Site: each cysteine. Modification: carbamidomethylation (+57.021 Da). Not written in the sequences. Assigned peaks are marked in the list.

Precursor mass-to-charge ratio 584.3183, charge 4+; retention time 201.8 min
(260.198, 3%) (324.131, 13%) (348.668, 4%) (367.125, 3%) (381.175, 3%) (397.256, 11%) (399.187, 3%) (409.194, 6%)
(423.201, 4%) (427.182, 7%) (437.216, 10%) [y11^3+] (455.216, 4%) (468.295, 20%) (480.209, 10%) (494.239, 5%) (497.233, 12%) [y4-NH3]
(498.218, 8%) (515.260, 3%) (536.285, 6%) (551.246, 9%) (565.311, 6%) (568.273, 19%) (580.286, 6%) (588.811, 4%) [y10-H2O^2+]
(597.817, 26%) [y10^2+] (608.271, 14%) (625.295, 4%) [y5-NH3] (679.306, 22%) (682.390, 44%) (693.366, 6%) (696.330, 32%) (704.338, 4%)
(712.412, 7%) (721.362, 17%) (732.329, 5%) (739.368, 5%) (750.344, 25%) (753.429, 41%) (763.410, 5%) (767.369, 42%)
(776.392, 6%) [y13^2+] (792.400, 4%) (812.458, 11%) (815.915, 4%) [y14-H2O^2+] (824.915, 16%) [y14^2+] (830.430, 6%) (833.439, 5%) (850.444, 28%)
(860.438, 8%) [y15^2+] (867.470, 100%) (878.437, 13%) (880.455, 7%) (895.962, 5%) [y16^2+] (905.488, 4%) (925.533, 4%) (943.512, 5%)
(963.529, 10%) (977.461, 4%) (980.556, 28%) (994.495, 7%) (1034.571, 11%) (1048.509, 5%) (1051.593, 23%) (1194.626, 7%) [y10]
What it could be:
1) LAVFLAAPLEDPRDALQHTEK (prob. 90%)
Elemental formula: C105H168N28O32 | Calculated mass: 2333.2379 Da | Precursor mass error: +2.6 ppm | Intensity explained: 13% | Cleavages seen: 6 of 20 | Precursor neutral mass: 2333.244 Da

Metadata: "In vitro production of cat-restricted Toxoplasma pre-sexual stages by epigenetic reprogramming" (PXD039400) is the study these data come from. The study's record names Homo sapiens and Toxoplasma gondii RH. The study tests whether the transcription factors AP2XII-1 and AP2XI-2 repress merozoite genes in Toxoplasma tachyzoites. Human fibroblasts were infected with an RH strain in which both factors carry auxin-inducible degrons. The cells were treated with indole-3-acetic acid for 24, 32 or 48 h or mock-treated, and whole-proteome changes were measured in three biological replicates per condition. Sample details: strain: RH AP2XII-1 mAID / AP2XI-2 mAID; material: infected human foreskin fibroblast cells; genotype: AP2XII-1 and AP2XI-2 conditional double knockdown (auxin-inducible degron); treatment: indole-3-acetic acid (AP2 depletion); time: 48 h; medium: DMEM with 10% fetal bovine serum. The digest was prepared with trypsin. MS/MS acquired on Q Exactive HF.